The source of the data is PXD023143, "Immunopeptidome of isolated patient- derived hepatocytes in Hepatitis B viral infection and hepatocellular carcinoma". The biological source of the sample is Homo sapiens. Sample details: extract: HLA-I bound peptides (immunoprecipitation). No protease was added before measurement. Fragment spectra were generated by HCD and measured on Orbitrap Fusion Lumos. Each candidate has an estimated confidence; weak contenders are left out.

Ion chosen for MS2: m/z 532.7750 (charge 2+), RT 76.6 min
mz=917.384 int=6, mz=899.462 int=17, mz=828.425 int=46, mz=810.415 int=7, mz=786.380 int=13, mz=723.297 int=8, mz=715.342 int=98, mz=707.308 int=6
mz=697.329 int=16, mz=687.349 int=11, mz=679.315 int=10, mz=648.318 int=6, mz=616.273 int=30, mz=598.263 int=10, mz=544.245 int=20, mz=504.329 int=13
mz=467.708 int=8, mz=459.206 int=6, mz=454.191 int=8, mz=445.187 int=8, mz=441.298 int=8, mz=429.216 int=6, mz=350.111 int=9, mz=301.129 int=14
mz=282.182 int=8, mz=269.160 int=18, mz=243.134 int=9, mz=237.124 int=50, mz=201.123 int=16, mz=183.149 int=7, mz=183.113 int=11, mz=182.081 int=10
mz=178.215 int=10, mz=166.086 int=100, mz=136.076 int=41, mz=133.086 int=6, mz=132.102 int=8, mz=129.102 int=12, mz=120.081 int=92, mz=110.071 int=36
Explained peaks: 110.071 imm(H) | 120.081 imm(F) | 136.076 imm(Y) | 166.086 y1 | 183.113 SL-18 internal | 201.123 SL internal | 237.124 y2 | 301.129 b2 | 598.263 b5-18 | 616.273 b5 | 687.349 a6 | 697.329 b6-18 | 715.342 b6 | 810.415 b7-18 | 828.425 b7 | 899.462 b8
Proposed sequence: YHSLDVIAF (prob. 99%)
Formula: C51H73N11O14 | Calculated mass: 1063.5338 Da | Precursor error: +1.5 ppm | Bonds covered: 5 of 8 | Observed mass: 1063.535 Da | Order taken from the database: Y1-H2, S3-D5